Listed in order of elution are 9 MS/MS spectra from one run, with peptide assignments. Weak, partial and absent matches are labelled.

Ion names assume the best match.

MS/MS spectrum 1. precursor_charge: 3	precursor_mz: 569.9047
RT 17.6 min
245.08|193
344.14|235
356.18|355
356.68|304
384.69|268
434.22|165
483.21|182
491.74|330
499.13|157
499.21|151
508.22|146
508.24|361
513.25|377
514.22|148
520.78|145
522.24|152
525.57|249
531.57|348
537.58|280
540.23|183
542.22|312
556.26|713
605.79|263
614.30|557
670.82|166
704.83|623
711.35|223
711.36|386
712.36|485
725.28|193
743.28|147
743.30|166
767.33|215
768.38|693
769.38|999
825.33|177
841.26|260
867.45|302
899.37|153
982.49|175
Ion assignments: int ED at 245.08 | int VED at 344.14 | y6^2+ at 356.18 | y7^2+ at 384.69 | y8^2+ at 434.22 | y9^2+ at 491.74 | b5-H3PO4 at 499.21 | y4 at 513.25 | y10^2+ at 556.26 | y11^2+ at 605.79 | y5 at 614.30 | y13-H3PO4^2+ at 704.83 | y6 at 711.36 | b7-H3PO4 at 743.28 | y7 at 768.38 | b7 at 841.26 | y8 at 867.45 | b9-H3PO4 at 899.37 | y9 at 982.49
Sequence: SNS(ph)EVEDVGPTSHNR, 0.80; or S(ph)NSEVEDVGPTSHNR, 0.15
The peaks do not settle the modification site.
Protein match: Probable ATP-dependent RNA helicase DDX10 (DDX10, Q13206)
Species: Homo sapiens
Measured neutral mass: 1706.692 Da

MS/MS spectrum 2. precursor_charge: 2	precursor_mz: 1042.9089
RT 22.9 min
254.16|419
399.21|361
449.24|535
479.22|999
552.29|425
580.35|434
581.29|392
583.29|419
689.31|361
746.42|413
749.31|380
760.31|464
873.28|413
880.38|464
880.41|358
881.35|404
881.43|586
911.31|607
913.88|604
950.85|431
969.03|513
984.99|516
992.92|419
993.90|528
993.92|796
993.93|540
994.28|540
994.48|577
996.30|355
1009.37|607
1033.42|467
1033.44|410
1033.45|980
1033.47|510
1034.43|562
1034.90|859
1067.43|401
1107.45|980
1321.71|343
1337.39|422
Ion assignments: b4-H2O at 399.21 | y7-H2O at 749.31 | b9-H3PO4 at 880.38 | y9 at 881.35 | y18^2+ at 950.85 | precursor-H3PO4^2+ at 993.92 | y11 at 1107.45
Sequence: LATMYSSGS(ph)PEGGSDSSESR, 0.15; or LATMYS(ph)SGSPEGGSDSSESR, 0.15; or LATMYSS(ph)GSPEGGSDSSESR, 0.10; or LATMY(ph)SSGSPEGGSDSSESR, 0.10
The peaks do not settle the modification site.
Measured neutral mass: 2083.803 Da

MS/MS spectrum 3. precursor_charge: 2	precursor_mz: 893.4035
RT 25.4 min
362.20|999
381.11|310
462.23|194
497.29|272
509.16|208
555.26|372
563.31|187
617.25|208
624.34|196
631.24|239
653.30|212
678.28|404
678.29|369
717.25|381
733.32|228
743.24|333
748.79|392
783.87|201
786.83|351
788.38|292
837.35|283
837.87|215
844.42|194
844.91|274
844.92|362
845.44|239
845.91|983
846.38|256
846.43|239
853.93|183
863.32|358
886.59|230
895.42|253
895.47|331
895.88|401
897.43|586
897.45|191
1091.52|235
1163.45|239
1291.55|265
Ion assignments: y4 at 362.20 | y6 at 624.34 | b6 at 678.28 | precursor-H3PO4^2+ at 844.42 | precursor-H3PO4^2+ isotope at 844.92 | y9 at 897.43 | y11-NH3 at 1091.52
Sequence: LPSAQT(ph)PNGTDYVASGK, 0.65; or LPS(ph)AQTPNGTDYVASGK, 0.25
The peaks do not settle the modification site.
Protein match: Protein PRRC2C (PRRC2C, Q9Y520)
Species: Homo sapiens
Measured neutral mass: 1784.792 Da

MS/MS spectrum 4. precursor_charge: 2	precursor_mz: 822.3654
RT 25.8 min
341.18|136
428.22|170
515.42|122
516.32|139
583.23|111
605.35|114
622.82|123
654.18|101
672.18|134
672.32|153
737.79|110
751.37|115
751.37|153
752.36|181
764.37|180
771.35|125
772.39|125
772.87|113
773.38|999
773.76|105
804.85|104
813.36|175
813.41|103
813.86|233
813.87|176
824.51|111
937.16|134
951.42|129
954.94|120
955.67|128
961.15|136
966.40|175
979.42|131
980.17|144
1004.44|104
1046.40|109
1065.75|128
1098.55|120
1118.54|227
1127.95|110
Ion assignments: b4-H3PO4 at 428.22 | y4 at 516.32 | precursor-H3PO4^2+ at 773.38 | precursor-H2O^2+ at 813.36 | precursor-NH3^2+ at 813.86 | y9-NH3 at 1004.44 | y10 at 1118.54
Sequence: RTTS(ph)PSSDTDLLDR, 0.50
Measured neutral mass: 1642.716 Da

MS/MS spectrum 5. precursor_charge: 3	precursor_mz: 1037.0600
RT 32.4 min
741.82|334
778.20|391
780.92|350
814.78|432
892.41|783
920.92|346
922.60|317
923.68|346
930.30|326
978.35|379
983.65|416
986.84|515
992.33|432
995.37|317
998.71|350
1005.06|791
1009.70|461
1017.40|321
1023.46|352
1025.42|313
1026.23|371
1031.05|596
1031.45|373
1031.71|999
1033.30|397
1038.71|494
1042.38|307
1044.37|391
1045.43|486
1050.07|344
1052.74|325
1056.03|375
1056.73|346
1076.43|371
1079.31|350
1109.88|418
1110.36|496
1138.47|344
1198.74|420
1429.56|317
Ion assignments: b6 at 778.20 | b13^2+ at 814.78 | y8 at 892.41 | y25^3+ at 998.71 | y9 at 1023.46 | precursor-H2O^3+ at 1031.05 | y10 at 1138.47
Sequence: DHNS(ph)EDEDEDKYADDIDMPGQNFDSK, 0.55
Measured neutral mass: 3108.158 Da

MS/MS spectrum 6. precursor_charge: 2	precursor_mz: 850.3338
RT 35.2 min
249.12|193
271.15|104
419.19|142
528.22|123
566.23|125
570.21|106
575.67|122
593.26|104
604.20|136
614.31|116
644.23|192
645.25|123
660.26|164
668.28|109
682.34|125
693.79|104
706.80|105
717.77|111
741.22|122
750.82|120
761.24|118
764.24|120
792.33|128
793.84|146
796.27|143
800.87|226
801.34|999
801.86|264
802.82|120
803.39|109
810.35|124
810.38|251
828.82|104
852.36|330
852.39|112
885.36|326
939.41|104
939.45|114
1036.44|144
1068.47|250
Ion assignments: b2 at 249.12 | y12-H3PO4^2+ at 750.82 | b6 at 761.24 | precursor-H3PO4^2+ at 801.34 | y6 at 810.38 | y8 at 1068.47
Sequence: TFS(ph)SEEEEANYWK, 0.60; or TFSS(ph)EEEEANYWK, 0.30
The peaks do not settle the modification site.
Protein match: Nuclear distribution protein nudE homolog 1 (NDE1, Q9NXR1)
Species: Homo sapiens
Measured neutral mass: 1698.653 Da

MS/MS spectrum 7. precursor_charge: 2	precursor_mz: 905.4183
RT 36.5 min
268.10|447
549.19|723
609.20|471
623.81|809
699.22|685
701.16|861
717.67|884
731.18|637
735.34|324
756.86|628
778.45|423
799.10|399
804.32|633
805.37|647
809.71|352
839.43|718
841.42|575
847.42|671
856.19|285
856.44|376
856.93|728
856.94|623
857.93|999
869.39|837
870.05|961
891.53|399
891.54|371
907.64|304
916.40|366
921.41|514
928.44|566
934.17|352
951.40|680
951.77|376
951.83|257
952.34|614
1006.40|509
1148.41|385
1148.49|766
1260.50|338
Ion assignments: b6 at 699.22 | y6 at 778.45 | y13^2+ at 805.37 | precursor-H3PO4^2+ at 856.44 | precursor-H3PO4^2+ isotope at 856.94 | y7 at 891.53 | b11 at 1260.50
Sequence: LSST(ph)DDGYIDLQFKK, 0.40; or LSS(ph)TDDGYIDLQFKK, 0.35; or LS(ph)STDDGYIDLQFKK, 0.10
The peaks do not settle the modification site.
Protein match: Transmembrane protein 230 (TMEM230, Q96A57)
Species: Homo sapiens
Measured neutral mass: 1808.822 Da

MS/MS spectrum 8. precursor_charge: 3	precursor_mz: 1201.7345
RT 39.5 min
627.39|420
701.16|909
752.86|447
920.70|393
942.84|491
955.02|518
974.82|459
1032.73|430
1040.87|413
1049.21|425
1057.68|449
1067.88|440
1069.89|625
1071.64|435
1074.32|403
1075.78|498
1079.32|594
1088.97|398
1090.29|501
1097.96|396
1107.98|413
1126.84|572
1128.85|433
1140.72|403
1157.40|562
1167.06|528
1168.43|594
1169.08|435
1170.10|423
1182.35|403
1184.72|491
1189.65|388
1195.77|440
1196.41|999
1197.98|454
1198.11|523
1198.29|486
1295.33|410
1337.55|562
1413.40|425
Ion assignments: b6 at 701.16 | precursor-H3PO4^3+ at 1169.08
Sequence: S(ph)DDTSDDDFMEEGGEEDGGSDGMGGDGS(ph)EFLQR, 0.15; or SDDTSDDDFMEEGGEEDGGS(ph)DGMGGDGS(ph)EFLQR, 0.15; or SDDTS(ph)DDDFMEEGGEEDGGSDGMGGDGS(ph)EFLQR, 0.05
The peaks do not settle the modification site.
Measured neutral mass: 3602.182 Da

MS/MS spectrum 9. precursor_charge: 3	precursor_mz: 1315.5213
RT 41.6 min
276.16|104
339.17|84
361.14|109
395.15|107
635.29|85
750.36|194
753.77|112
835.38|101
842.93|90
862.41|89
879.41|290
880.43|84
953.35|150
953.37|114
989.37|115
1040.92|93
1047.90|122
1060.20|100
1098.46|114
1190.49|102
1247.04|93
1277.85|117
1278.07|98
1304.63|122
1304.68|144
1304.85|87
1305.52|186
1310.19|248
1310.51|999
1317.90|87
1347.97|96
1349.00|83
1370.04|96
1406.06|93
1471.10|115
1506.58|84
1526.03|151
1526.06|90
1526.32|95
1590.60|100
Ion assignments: y5 at 635.29 | b7 at 750.36 | b8 at 879.41
Sequence: EETPPPVEPEEEEDTEDAGLDDWEAM(ox)AS(ph)DEETEK, 0.55; or EETPPPVEPEEEEDTEDAGLDDWEAM(ox)ASDEET(ph)EK, 0.05
The peaks do not settle the modification site.
Measured neutral mass: 3943.542 Da

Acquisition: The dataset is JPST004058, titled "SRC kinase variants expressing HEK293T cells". The biological source of the sample is Homo sapiens. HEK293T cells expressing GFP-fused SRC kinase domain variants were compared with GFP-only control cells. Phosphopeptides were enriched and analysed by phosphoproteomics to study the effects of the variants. Experimental condition: strain: HEK293T; material: cell lysate; extract: TiO2 phosphopeptide enrichment; genotype: GFP only (control). Proteins were proteolysed with trypsin.